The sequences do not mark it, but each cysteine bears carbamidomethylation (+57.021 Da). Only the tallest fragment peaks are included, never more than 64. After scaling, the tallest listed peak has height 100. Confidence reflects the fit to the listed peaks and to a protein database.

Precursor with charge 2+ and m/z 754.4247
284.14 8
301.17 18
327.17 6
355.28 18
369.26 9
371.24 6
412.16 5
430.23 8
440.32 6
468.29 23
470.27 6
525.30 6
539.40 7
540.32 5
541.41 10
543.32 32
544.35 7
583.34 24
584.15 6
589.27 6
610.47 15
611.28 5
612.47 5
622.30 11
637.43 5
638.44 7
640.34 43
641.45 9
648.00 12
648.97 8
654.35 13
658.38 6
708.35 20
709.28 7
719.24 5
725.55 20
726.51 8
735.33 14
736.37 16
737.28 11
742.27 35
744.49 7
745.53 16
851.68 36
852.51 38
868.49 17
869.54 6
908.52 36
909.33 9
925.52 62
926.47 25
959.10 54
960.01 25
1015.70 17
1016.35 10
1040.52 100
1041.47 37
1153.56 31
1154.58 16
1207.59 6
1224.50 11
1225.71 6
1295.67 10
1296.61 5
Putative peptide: LVAAIDGLPDIEGPK
Conf.: near certain
Modified residues: none | Elemental formula: C68H114N16O22 | Calculated mass: 1506.8294 Da | Matched intensity: 54% | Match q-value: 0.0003 | Protein's organism: Ceratopteris richardii | Measured neutral mass: 1506.835 Da | Residues whose order the peaks leave open: L1-V2, L8-P9, G13-K15
Fragment assignments:
m/z 301.17: y(3)
m/z 327.17: a(4)
m/z 355.28: b(4)
m/z 369.26: y(7)-H2O++
m/z 412.16: y(4)-H2O
m/z 430.23: y(4)
m/z 440.32: a(5)
m/z 468.29: b(5)
m/z 525.30: y(5)-H2O
m/z 543.32: y(5)
m/z 544.35: y(5) isotope
m/z 583.34: b(6)
m/z 584.15: b(6) isotope
m/z 622.30: b(7)-H2O
m/z 640.34: b(7)
m/z 641.45: b(7) isotope
m/z 658.38: y(6)
m/z 745.53: prec-H2O++
m/z 868.49: y(8)
m/z 869.54: y(8) isotope
m/z 925.52: y(9)
m/z 926.47: y(9) isotope
m/z 1040.52: y(10)
m/z 1041.47: y(10) isotope
m/z 1153.56: y(11)
m/z 1154.58: y(11) isotope
m/z 1224.50: y(12)
m/z 1295.67: y(13)
m/z 1296.61: y(13) isotope

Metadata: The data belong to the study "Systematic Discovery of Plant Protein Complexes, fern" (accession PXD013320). Sample from Ceratopteris richardii. The sample: run type: fraction series; material: frond extract; extract: native extract, size exclusion chromatography. Digestion of the proteins employed trypsin. Mass spectrometer: Orbitrap Fusion. The fragment scans are low resolution (about ±0.5 m/z).